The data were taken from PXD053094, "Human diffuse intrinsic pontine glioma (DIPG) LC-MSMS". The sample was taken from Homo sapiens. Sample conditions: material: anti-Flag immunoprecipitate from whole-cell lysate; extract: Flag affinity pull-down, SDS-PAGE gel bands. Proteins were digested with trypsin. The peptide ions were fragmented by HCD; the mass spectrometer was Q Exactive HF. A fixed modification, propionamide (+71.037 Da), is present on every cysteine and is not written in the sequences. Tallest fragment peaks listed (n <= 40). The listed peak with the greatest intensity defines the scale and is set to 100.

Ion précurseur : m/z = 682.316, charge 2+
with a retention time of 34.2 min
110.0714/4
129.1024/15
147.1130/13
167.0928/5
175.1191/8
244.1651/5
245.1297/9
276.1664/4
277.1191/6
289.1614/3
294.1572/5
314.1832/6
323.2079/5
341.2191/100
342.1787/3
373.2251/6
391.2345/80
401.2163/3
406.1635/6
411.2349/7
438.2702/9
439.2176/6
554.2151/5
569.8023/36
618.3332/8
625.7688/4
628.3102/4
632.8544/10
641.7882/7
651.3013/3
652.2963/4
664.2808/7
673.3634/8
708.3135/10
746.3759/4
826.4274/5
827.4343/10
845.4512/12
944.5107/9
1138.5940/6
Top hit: LM[Dioxidation]ELHGEGSSSGK, 0.40
Neutral mass: 1362.617 Da
Annotation: {"110.07": "immonium H", "129.10": "y(1)-H2O", "147.11": "y(1)", "277.12": "b(2)", "406.16": "b(3)", "625.77": "y(12)^2+", "651.30": "y(7)", "708.31": "y(8)"}